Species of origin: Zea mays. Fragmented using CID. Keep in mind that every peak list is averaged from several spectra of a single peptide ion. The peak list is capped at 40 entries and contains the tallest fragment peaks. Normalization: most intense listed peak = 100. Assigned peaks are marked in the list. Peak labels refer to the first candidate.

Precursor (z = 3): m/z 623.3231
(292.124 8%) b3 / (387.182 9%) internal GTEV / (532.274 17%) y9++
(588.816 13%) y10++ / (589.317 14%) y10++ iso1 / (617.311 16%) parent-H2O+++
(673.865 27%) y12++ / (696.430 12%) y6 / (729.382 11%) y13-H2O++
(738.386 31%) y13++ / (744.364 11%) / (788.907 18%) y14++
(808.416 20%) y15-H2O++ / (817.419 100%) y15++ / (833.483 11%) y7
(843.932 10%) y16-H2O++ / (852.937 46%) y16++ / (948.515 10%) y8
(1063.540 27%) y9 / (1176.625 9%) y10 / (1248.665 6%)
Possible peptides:
1. YAGTEVALN(deam)DHSHLVLK 99%
Molecular formula: C83H130N22O27
Matched intensity: 96%
Cleavages seen: 10 of 16